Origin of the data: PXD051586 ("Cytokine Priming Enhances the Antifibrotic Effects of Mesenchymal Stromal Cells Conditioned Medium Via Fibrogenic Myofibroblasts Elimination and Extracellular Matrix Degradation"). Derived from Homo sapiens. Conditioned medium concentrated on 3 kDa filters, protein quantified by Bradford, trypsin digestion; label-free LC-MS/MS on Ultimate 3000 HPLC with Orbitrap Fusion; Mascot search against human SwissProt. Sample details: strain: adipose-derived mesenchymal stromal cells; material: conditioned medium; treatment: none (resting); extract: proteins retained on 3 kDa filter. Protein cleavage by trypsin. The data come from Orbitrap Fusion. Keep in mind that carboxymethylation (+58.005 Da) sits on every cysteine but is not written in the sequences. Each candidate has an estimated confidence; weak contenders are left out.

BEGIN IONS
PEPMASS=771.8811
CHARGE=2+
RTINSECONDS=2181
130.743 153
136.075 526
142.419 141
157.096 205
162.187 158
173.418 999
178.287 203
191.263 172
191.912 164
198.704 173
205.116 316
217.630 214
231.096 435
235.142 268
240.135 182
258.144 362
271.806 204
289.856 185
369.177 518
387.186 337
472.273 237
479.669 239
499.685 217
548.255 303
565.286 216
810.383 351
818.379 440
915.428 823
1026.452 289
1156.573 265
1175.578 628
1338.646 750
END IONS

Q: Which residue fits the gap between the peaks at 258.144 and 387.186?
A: The gap amounts to 129.042; the matching residue is glutamate (E) at residue mass 129.043.

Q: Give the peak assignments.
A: 205.116 -> y2 +VS; 818.379 -> y8; 915.428 -> y9 +P; 1156.573 -> y11 +IQ; 157.096 -> b2 +GV; 258.144 -> b3 +T; 387.186 -> b4 +E; 1175.578 -> b12; 1338.646 -> b13 +Y; 1026.452 -> y10-NH3; 240.135 -> b3-H2O; 369.177 -> b4-H2O; 231.096 -> int. TE; 548.255 -> int. PHGGAQ; 136.075 -> imm Y

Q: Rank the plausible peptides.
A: GVTEIQPHGGAQYVS (confidence 99%)

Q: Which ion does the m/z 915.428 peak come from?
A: Peak m/z 915.428 -> y9: the last 9 residues (PHGGAQYVS), charge 1+.

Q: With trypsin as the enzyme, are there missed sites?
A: None present.